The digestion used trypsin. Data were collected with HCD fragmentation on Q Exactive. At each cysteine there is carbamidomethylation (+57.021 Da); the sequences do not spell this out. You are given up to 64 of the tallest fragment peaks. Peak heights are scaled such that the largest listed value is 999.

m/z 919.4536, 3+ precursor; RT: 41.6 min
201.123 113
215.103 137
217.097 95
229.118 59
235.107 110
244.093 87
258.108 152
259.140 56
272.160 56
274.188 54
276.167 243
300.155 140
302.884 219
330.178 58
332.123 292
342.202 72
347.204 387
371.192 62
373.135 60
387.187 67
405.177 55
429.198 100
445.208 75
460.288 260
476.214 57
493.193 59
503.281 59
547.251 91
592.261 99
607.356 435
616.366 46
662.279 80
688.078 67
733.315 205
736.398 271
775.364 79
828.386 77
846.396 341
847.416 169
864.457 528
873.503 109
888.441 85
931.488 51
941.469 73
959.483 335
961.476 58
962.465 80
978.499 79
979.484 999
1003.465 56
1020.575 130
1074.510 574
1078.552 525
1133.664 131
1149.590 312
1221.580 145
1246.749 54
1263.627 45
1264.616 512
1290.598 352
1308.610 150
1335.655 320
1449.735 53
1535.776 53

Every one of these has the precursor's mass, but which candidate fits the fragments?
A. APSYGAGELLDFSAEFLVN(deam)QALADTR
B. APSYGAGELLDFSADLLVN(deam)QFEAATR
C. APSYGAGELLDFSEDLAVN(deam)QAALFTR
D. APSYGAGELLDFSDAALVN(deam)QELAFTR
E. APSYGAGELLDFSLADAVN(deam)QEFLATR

E, peptide APSYGAGELLDFSLADAVN(deam)QEFLATR. The b and y ions that match come to 10 for A, 12 for B, 11 for C, 15 for D and 20 for E.

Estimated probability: 0.98
Fragment matches: 201.123 = SL internal; 215.103 = VN(deam) internal; 217.097 = FS-H2O internal; 229.118 = LD internal; 235.107 = FS internal; 244.093 = N(deam)Q internal; 258.108 = QE internal; 259.140 = y2-NH3; 272.160 = SLA internal; 276.167 = y2; 300.155 = GEL internal; 330.178 = y3-NH3; 342.202 = LLD internal; 347.204 = y3; 371.192 = AGEL internal; 373.135 = N(deam)QE internal; 387.187 = SLAD internal; 405.177 = QEF internal; 460.288 = y4; 476.214 = b5; 547.251 = b6; 607.356 = y5; 733.315 = b8; 736.398 = y6; 828.386 = b9-H2O; 846.396 = b9; 864.457 = y7; 931.488 = a10; 941.469 = b10-H2O; 959.483 = b10; 961.476 = y8-H2O; 962.465 = y8-NH3; 979.484 = y8; 1074.510 = b11; 1078.552 = y9; 1149.590 = y10; 1221.580 = b12; 1264.616 = y11; 1290.598 = b13-H2O; 1308.610 = b13; 1335.655 = y12; 1535.776 = y14